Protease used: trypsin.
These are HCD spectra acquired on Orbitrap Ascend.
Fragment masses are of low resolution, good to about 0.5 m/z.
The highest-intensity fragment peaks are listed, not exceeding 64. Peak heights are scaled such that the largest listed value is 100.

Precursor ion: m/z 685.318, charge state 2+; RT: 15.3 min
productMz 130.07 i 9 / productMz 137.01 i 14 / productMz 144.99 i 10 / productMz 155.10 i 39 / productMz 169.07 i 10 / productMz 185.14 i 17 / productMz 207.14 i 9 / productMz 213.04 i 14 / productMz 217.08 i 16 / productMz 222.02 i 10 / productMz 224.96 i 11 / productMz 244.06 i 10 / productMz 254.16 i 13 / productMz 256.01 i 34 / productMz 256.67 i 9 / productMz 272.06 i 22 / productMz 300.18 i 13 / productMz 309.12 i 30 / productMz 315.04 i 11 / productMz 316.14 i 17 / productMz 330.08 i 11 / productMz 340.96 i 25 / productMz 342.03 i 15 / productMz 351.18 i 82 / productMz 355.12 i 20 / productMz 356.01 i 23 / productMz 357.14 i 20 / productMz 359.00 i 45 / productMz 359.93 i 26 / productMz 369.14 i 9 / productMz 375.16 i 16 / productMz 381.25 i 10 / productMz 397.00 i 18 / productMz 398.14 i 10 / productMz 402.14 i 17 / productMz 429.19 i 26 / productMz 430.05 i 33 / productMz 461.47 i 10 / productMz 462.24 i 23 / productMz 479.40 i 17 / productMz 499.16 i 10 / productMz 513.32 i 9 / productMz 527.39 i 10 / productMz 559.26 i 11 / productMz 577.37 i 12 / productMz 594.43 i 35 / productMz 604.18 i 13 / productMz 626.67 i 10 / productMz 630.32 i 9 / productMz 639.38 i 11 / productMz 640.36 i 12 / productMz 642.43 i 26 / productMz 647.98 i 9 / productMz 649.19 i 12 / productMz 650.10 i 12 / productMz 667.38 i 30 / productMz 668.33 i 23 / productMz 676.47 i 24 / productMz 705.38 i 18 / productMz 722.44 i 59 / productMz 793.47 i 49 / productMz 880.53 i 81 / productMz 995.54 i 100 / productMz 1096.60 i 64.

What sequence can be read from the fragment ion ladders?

The precursor ion (m/z 685.318, charge 2+) has a neutral mass of 1368.621 Da.

Reading the y ions from the C-terminus, with water plus a proton (19.018) as the start:
y? 155.10: +136.08 = residues not identified by this step
y? 254.16: +99.06 = V
y? 351.18: +97.02 = P
y? 479.40: +128.22 = K/Q
y? 594.43: +115.03 = D
y? 722.44: +128.01 = K/Q
y? 793.47: +71.03 = A
y? 880.53: +87.06 = S
y? 995.54: +115.01 = D
y? 1096.60: +101.06 = T
MH+ - last y ion: 273.03 = possibly C(+57.02) + L/I, or S + W (order not shown)

b series from the N-terminal end, starting value H+ (1.007):
b2 144.99: +143.98 = possibly G + S (order not shown)
b4 375.16: +230.17 = possibly D + D, or E + T, or M + V (order not shown)

Joining the ladders at b 144.99 and y 1096.60: 129.05 = E

Result: {143.98}ETDSA(K/Q)D(K/Q)PV{136.08}, incomplete where a mass is shown.

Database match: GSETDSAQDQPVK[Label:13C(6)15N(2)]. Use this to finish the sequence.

GS accounts for the 143.98 gap (calc. 144.053).
K[Label:13C(6)15N(2)] accounts for the 136.08 gap (calc. 136.109).
The whole peptide comes to 1368.625 Da, against 1368.621 measured.

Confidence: 0.99
Labelled peaks: [(995.54, "y9"), (351.18, "y3"), (880.53, "y8"), (1096.60, "y10"), (722.44, "y6"), (793.47, "y7"), (155.10, "y1"), (594.43, "y5"), (676.47, "precursor-H2O^2"), (462.24, "a5"), (705.38, "y6-NH3"), (479.40, "y4"), (375.16, "b4"), (254.16, "y2"), (577.37, "y5-NH3 or b6"), (559.26, "b6-H2O"), (144.99, "b2"), (630.32, "b7-H2O")]